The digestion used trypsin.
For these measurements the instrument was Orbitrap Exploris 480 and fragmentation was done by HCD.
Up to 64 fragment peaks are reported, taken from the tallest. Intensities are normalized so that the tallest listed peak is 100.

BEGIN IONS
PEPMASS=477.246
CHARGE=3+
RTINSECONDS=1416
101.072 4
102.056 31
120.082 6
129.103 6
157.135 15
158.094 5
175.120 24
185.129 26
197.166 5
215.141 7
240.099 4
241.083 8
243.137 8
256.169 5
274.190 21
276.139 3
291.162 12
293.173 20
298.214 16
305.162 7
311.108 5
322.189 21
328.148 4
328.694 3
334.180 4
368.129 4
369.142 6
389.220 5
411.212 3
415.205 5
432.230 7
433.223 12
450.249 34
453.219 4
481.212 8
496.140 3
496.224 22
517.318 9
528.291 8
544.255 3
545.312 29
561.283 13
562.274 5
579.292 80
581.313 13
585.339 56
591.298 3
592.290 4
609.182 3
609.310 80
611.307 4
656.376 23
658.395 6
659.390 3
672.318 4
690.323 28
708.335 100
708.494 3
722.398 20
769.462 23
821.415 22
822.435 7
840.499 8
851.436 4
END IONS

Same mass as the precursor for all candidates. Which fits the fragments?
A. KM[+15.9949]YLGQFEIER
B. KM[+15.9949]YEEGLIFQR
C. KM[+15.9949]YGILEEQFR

Selected: C, KM[+15.9949]YGILEEQFR.

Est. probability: 99%
Fragment matches: 175.120 y1, 322.189 y2, 450.249 y3, 579.292 y4, 708.335 y5, 821.415 y6, 411.212 y6(2+), 276.139 b2, 496.224 b4, 609.310 b5, 305.162 b5(2+), 722.398 b6, 851.436 b7, 158.094 y1-NH3, 433.223 y3-NH3, 561.283 y4-H2O, 690.323 y5-H2O, 432.230 b4-CH4SO, 545.312 b5-CH4SO, 591.298 b5-H2O, 658.395 b6-CH4SO, 581.313 a5, 215.141 internal-LE-CO, 243.137 internal-LE, 311.108 internal-M[+15.9949]Y, 334.180 internal-YGI, 368.129 internal-M[+15.9949]YG, 481.212 internal-M[+15.9949]YGI, 101.072 immonium Q, 102.056 immonium E, 120.082 immonium F